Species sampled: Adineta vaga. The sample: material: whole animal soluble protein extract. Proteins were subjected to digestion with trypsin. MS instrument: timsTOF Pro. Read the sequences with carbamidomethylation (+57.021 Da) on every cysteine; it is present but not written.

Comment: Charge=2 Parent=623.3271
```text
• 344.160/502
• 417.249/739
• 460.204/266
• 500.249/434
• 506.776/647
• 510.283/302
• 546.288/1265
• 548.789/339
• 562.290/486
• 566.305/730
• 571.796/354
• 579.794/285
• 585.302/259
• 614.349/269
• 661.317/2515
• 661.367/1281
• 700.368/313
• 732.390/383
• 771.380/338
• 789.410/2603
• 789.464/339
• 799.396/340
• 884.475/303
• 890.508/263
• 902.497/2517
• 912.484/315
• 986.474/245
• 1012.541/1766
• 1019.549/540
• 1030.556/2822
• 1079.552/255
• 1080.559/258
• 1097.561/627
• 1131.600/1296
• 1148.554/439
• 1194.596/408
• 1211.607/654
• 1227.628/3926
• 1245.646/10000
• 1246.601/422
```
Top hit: NTQLKDELER [very high]
PTMs: none | Elemental formula: C51H88N16O20 | Theoretical neutral mass: 1244.6361 Da | Precursor mass error: +2.9 ppm | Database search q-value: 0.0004 | Order taken from the database: L8-R10
Peak labels:
```text
• 344.160/502 (b3)
• 417.249/739 (y3)
• 460.204/266 (unknown)
• 500.249/434 (unknown)
• 506.776/647 (y8-H2O²⁺)
• 510.283/302 (unknown)
• 546.288/1265 (y4)
• 548.789/339 (unknown)
• 562.290/486 (unknown)
• 566.305/730 (y9²⁺)
• 571.796/354 (unknown)
• 579.794/285 (unknown)
• 585.302/259 (unknown)
• 614.349/269 (unknown)
• 661.317/2515 (y5)
• 661.367/1281 (unknown)
• 700.368/313 (b6)
• 732.390/383 (unknown)
• 771.380/338 (unknown)
• 789.410/2603 (y6)
• 789.464/339 (unknown)
• 799.396/340 (unknown)
• 884.475/303 (y7-H2O)
• 890.508/263 (unknown)
• 902.497/2517 (y7)
• 912.484/315 (unknown)
• 986.474/245 (unknown)
• 1012.541/1766 (y8-H2O)
• 1019.549/540 (unknown)
• 1030.556/2822 (y8)
• 1079.552/255 (unknown)
• 1080.559/258 (unknown)
• 1097.561/627 (unknown)
• 1131.600/1296 (y9)
• 1148.554/439 (unknown)
• 1194.596/408 (unknown)
• 1211.607/654 (unknown)
• 1227.628/3926 (unknown)
• 1245.646/10000 (precursor)
• 1246.601/422 (unknown)
```